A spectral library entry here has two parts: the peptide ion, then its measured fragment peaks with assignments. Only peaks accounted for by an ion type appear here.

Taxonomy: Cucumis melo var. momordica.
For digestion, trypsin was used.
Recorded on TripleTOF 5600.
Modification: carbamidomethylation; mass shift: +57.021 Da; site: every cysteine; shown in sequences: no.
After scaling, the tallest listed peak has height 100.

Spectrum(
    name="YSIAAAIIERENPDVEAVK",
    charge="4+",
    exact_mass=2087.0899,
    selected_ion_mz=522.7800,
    peaks=[
    (1398.723, 100, "y12"),
    (1285.635, 50, "y11"),
    (136.076, 28, "Imm-Y"),
    (545.329, 25, "y5"),
    (147.113, 20, "y1"),
    (446.259, 16, "y4"),
    (1511.806, 16, "y13"),
    (559.289, 16, "b6-H2O"),
    (246.182, 13, "y2"),
    (317.219, 12, "y3"),
    (757.407, 12, "y7"),
    (577.292, 12, "b6"),
    (660.356, 12, "y6"),
    (488.250, 11, "b5-H2O"),
    (129.102, 11, "y1-H2O"),
    (346.176, 11, "b3-H2O"),
    (173.129, 10, "internal SI-CO"),
    (506.261, 10, "b5"),
    (251.103, 10, "b2"),
    (130.086, 9, "y1-NH3"),
    (435.225, 8, "b4"),
    (223.107, 7, "a2"),
    (272.160, 7, "internal SIA"),
    (1724.911, 7, "y16"),
    (1267.630, 7, "y11-H2O"),
    (213.088, 6, "internal PD"),
    (1582.844, 6, "y14"),
    (201.123, 6, "internal SI"),
    (478.265, 6, "a5"),
    (549.304, 6, "a6"),
    (343.199, 6, "internal SIAA"),
    (185.129, 6, "internal IA"),
    (1156.596, 5, "y10"),
    (157.134, 5, "internal IA-CO"),
    (364.189, 5, "b3"),
    (300.155, 5, "internal VEA"),
    (256.167, 5, "internal IAA"),
    (214.119, 5, "internal AAA"),
    (428.249, 5, "y4-H2O")
]
)
Certainty: near certain, 99%

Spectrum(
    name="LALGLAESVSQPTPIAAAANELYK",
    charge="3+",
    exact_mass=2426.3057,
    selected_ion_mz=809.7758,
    peaks=[
    (1160.627, 100, "y11"),
    (950.497, 37, "y9"),
    (1358.746, 23, "y13"),
    (879.447, 19, "y8"),
    (737.392, 15, "y6"),
    (1051.583, 13, "b11-H2O"),
    (1340.735, 12, "y13-H2O"),
    (836.482, 12, "b9-H2O"),
    (1069.598, 11, "b11"),
    (183.151, 9, "internal PI-CO"),
    (755.435, 9, "b8"),
    (216.098, 8, "internal SQ"),
    (1063.575, 7, "y10"),
    (666.351, 7, "y5"),
    (923.522, 7, "b10-H2O"),
    (355.235, 7, "b4"),
    (199.109, 6, "internal PT"),
    (171.113, 6, "internal LG"),
    (310.176, 5, "y2"),
    (353.220, 5, "internal PIAA"),
    (854.502, 5, "b9"),
    (468.313, 5, "b5"),
    (147.114, 5, "y1"),
    (211.145, 4, "internal PI"),
    (1267.688, 4, "b13"),
    (1250.670, 4, "b13-NH3"),
    (668.400, 4, "b7"),
    (284.199, 4, "internal LGL"),
    (369.196, 3, "y6 2+"),
    (1143.610, 3, "y11-NH3")
]
)
Certainty: near certain, 99%

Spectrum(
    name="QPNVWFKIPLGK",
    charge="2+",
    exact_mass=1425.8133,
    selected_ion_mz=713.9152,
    peaks=[
    (414.270, 100, "y4"),
    (120.080, 73, "Imm-F"),
    (988.594, 42, "y8"),
    (323.134, 40, "b3-NH3"),
    (204.134, 39, "y2"),
    (996.524, 33, "b8-NH3"),
    (422.202, 30, "b4-NH3"),
    (802.513, 27, "y7"),
    (608.279, 25, "b5-NH3"),
    (995.541, 20, "b8-H2O"),
    (322.154, 16, "b3-H2O"),
    (1201.711, 16, "y10"),
    (882.459, 15, "b7-H2O"),
    (755.344, 14, "b6-NH3"),
    (655.452, 14, "y6"),
    (129.103, 14, "y1-H2O"),
    (147.113, 11, "y1")
]
)
Certainty: near certain, 99%

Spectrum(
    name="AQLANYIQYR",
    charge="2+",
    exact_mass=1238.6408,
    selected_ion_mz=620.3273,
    peaks=[
    (927.471, 100, "y7"),
    (1040.553, 85, "y8"),
    (200.104, 76, "b2"),
    (856.431, 66, "y6"),
    (157.133, 24, "internal LA-CO"),
    (579.327, 23, "y4"),
    (313.188, 19, "b3"),
    (742.387, 18, "y5"),
    (183.076, 14, "b2-NH3"),
    (466.241, 10, "y3"),
    (185.130, 9, "internal LA"),
    (175.118, 6, "y1"),
    (136.077, 6, "Imm-Y"),
    (299.173, 6, "internal LAN"),
    (910.444, 5, "y7-NH3"),
    (1151.590, 4, "y9-NH3"),
    (338.184, 4, "y2"),
    (1023.520, 4, "y8-NH3"),
    (644.307, 3, "b6-NH3"),
    (384.224, 3, "b4"),
    (661.330, 3, "b6"),
    (296.160, 2, "b3-NH3")
]
)
Certainty: near certain, 99%